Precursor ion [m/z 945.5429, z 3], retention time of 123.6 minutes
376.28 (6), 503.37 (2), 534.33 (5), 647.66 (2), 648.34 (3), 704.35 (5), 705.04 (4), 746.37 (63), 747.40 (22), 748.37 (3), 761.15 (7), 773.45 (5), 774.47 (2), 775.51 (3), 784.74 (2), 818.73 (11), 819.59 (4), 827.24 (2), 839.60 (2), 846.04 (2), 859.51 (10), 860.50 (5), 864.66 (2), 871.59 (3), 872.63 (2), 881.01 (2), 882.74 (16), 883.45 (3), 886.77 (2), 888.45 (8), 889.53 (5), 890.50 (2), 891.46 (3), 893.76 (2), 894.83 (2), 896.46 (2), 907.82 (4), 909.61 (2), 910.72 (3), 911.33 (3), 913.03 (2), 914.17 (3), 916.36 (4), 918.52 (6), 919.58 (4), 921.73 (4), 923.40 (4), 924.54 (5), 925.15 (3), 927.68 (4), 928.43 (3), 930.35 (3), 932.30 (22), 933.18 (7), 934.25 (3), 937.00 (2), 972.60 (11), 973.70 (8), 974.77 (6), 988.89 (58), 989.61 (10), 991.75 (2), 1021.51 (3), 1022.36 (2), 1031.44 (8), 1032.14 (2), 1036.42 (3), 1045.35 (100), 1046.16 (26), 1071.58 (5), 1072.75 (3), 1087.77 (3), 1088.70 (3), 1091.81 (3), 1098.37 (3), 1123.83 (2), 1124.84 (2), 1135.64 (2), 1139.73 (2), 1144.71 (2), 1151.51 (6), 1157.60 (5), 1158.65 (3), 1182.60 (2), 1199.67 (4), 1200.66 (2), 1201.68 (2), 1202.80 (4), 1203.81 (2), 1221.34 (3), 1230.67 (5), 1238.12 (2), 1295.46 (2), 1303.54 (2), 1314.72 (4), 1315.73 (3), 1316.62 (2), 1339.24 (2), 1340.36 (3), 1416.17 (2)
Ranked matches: {"[TMT6plex]-DIVTN[Deamidated]N[Deamidated]GVIHLIDQVLIPDSAK[TMT6plex]": "fairly high, 90%"}
Modified residues: a TMT 6/10/11-plex tag on the N-terminus, deamidation on N5, deamidation on N6 and a TMT 6/10/11-plex tag on K22; Elemental formula: C121[13C]8H214N28[15N]2O40; Monoisotopic mass: 2833.5843 Da; Precursor mass error: +8.0 ppm; Matched intensity: 60%; Bonds covered: 12 of 21; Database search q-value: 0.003; Protein: Periostin (POSTN, Q15063); Measured neutral mass: 2833.607 Da
Fragment annotation:
y1 376.28
y3 534.33
b11++ 704.35
y5 746.37
y5 isotope 747.40
b5 773.45
b5 isotope 774.47
b13++ 818.73
y6 859.51
y6 isotope 860.50
b14++ 882.74
b6 888.45
b6 isotope 889.53
b15++ 932.30
y7 972.60
y7 isotope 973.70
b16++ 988.89
b17++ 1045.35
y8 1071.58
y8 isotope 1072.75
b9 1157.60
b9 isotope 1158.65
y9 1199.67
y9 isotope 1200.66
y10 1314.72
y10 isotope 1315.73

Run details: The sample material stems from Homo sapiens. Recorded for this sample: material: formalin-fixed paraffin-embedded tumour tissue; clinical group: soft tissue sarcoma; mixed: 10 sarcoma patient samples plus pooled reference; fraction: high-pH fraction 05. Proteins were cut into peptides with trypsin. Instrument: Orbitrap Fusion Lumos, CID. Low-resolution MS/MS; allow 0.5 m/z on fragment masses.